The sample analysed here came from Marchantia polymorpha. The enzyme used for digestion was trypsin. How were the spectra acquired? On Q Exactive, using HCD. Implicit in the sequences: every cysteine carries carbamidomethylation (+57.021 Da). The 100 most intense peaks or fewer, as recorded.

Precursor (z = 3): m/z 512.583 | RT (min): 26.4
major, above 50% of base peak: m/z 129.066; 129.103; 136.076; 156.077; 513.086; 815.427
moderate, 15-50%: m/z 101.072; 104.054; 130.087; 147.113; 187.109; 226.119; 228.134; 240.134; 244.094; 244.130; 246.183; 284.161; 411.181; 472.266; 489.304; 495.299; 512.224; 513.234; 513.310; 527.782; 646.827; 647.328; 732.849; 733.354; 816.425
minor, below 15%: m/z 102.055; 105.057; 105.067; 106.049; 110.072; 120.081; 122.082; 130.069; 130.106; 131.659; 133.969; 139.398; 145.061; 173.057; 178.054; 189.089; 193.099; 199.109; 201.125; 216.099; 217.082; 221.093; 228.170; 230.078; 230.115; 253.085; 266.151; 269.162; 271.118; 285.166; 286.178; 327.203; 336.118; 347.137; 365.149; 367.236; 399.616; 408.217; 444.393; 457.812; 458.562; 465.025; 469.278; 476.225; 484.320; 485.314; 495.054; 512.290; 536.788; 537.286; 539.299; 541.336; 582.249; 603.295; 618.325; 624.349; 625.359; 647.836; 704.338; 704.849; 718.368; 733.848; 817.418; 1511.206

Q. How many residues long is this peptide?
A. Its length is 15 residues.

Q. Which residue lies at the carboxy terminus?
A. K, that is, lysine.

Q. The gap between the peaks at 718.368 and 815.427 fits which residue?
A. The residue matching the gap of 97.059 is proline (P), residue mass 97.053.

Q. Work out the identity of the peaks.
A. y1 +K at 147.113; y2 +V at 246.183; y5 +GSV at 489.304; y7 +ND at 718.368; y8 +P at 815.427; y8²⁺ at 408.217; y9²⁺ +K at 472.266; y10²⁺ +E at 536.788; y11²⁺ +Y at 618.325; y12²⁺ +G at 646.827; y13²⁺ +D at 704.338; y14²⁺ +G at 732.849; b2 +AG at 129.066; b3 +D at 244.094; y1-H2O at 129.103; y1-NH3 at 130.087; y2-H2O at 228.170; y10-H2O²⁺ at 527.782; a2 at 101.072; a3 at 216.099; internal GSV-H2O at 226.119; internal GDG at 230.078; internal GSV at 244.130; internal SVV at 286.178; internal DGY at 336.118; Imm-E at 102.055; Imm-Y at 136.076; b2 iso1 at 130.069; y1-H2O iso1 at 130.106; y10²⁺ iso1 at 537.286; y12²⁺ iso1 at 647.328; y14²⁺ iso1 at 733.354; y8 iso1 at 816.425

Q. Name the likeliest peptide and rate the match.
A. AGDGYEKPNDGSVVK (confidence 0.99)

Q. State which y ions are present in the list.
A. y1, y2, y5, y7, y8, y9, y10, y11, y12, y13 and y14.